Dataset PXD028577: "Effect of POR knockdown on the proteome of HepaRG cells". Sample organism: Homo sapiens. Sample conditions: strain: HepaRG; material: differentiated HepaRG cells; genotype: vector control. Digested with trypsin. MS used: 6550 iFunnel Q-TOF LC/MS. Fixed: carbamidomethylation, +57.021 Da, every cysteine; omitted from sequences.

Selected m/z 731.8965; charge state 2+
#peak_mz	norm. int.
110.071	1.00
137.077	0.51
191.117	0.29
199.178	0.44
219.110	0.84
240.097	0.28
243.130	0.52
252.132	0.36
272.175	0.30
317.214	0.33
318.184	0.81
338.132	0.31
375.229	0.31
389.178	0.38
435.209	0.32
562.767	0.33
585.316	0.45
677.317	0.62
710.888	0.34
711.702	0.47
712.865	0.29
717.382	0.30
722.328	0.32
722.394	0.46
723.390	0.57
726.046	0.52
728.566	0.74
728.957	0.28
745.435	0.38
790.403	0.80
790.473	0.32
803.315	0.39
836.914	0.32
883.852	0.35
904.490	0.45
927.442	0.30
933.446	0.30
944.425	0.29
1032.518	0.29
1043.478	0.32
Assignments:
a2 191.117
b2 219.110
b3 318.184
y6 677.317
parent-NH3++ 723.390
y7 790.403
y9 1032.518
Ranking:
#1 FAVLEILNNSSQK (prob. 90%)
PTMs: none
Molecular formula: C65H107N17O21
Monoisotopic mass: 1461.7827 Da
Explained intensity: 25%
Cleavages seen: 5 of 12
Species: Homo sapiens
Neutral mass: 1461.778 Da